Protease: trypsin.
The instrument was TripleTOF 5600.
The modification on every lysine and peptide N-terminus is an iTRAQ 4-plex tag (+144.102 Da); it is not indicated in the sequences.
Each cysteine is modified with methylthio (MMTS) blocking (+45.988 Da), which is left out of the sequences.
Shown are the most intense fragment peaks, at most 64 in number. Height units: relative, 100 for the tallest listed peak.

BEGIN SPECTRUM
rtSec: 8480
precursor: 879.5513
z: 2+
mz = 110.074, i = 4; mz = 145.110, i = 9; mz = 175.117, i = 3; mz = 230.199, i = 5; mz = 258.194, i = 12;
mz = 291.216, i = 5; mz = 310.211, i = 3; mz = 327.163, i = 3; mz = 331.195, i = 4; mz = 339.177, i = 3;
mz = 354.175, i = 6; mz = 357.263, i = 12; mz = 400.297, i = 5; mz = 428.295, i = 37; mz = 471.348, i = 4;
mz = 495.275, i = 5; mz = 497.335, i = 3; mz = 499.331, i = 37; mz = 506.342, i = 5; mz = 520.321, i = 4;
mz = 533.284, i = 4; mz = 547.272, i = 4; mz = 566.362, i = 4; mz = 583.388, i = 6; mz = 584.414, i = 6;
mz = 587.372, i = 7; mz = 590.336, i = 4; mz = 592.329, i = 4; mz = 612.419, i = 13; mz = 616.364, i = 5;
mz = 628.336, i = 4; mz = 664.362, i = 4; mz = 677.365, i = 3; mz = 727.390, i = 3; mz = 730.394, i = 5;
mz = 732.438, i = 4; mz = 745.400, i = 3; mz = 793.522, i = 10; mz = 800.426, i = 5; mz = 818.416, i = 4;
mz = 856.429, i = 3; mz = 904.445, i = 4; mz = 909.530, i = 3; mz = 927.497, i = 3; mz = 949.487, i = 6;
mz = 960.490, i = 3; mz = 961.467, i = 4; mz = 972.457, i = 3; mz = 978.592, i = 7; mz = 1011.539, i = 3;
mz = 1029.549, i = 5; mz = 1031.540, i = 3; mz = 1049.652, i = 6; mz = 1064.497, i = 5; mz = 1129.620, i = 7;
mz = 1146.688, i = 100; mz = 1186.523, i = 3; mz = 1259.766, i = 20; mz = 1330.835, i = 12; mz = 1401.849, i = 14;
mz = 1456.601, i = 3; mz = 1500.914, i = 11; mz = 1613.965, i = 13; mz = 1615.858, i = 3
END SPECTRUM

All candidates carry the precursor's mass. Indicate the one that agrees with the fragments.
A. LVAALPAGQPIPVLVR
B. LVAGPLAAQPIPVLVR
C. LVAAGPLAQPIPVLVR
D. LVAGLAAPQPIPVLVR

LVAALPAGQPIPVLVR, labeled A. A count of matched b and y ions gives 15 for A, 9 for B, 11 for C and 9 for D.

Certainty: secure
Peak annotations:
y1: 175.117
y5: 583.388
y7: 793.522
y9: 978.592
y10: 1049.652
y11: 1146.688
y12: 1259.766
y13: 1330.835
y14: 1401.849
y15: 1500.914
b1: 258.194
b2: 357.263
b3: 428.295
b4: 499.331
b5: 612.419
y5-NH3: 566.362
a1: 230.199
a3: 400.297
int. IPV: 310.211
int. PAGQ: 354.175
cleaved tag: 145.110